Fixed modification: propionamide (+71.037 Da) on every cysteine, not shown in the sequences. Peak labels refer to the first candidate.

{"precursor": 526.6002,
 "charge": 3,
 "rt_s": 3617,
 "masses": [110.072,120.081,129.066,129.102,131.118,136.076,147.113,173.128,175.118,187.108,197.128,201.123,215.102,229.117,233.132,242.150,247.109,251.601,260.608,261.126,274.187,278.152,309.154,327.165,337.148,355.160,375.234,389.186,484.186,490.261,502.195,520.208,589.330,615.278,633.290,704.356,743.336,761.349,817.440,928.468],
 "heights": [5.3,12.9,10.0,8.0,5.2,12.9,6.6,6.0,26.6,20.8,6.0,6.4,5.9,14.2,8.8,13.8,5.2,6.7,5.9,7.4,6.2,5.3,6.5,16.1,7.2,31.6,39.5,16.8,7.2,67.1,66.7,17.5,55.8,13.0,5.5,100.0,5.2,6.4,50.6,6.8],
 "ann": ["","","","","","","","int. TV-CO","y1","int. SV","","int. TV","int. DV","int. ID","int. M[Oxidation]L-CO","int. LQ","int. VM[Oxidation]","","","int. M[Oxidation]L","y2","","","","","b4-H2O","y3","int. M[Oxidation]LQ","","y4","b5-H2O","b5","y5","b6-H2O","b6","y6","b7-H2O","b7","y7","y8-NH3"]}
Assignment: EGSVM[Oxidation]LQIDVDTVR [99%]
Mods: oxidation on M5 | Chemical formula: C65H112N18O25S | Calculated mass: 1576.7767 Da | Error: +1.3 ppm | Share of listed intensity explained: 83% | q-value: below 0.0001 | Source protein: Methanethiol oxidase (SELENBP1, Q2KJ32) | Organism: Bos taurus | Precursor neutral mass: 1576.779 Da

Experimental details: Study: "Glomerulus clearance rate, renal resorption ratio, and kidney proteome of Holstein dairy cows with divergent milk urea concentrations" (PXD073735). Sample species: Bos taurus. Conditions of this sample: strain: German Holstein; material: kidney cortex and medulla; medium: total mixed ration, 15% crude protein. Peptides were produced with trypsin as the protease. The instrument was Q Exactive HF.